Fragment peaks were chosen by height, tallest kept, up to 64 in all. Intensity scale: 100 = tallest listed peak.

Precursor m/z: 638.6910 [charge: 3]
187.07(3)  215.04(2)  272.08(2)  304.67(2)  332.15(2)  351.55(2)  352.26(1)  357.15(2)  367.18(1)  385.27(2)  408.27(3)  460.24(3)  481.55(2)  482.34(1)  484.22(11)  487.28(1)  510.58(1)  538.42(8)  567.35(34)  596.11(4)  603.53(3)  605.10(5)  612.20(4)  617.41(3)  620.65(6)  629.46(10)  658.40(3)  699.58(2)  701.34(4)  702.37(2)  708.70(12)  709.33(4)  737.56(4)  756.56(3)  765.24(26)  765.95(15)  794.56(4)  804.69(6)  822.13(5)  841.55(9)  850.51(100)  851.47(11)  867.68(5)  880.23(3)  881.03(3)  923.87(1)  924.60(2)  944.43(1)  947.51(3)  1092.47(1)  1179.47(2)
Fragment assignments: 484.22 (y8^2); 658.40 (y11^2 +K(+8)PD); 708.70 (y12^2 +T); 822.13 (y14^2 +IL); 850.51 (y15^2 +G); 567.35 (y15^3); 215.04 (b2 +TI); 272.08 (b3 +G); 947.51 (b9); 841.55 (y15-H2O^2); 187.07 (a2); 765.24 (y13^2 or b14^2)
Hits:
1. TIGILTK(+8)PDLMDR(+10)GTEK(+8) 0.99
Mods: a heavy SILAC label on K7, a heavy SILAC label on R13 and a heavy SILAC label on K17
Molecular formula: C63[13C]18H142N14[15N]8O27S
Theoretical neutral mass: 1913.0502 Da
Matched intensity: 60%
From protein: Interferon-induced GTP-binding protein Mx2 (MX2, P20592)
Protein positions: 289-305
Precursor neutral mass: 1913.051 Da
Order not shown by the fragments: T1-I2, K7-D9, L10-K17

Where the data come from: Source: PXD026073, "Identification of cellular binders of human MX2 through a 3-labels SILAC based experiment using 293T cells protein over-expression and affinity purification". Organism of origin: Homo sapiens. Sample conditions: strain: 293T; material: cell lysate; extract: streptavidin affinity purification. Protein cleavage by trypsin. Analysis was carried out on LTQ Orbitrap Velos. Fragment m/z values are accurate only to about 0.5.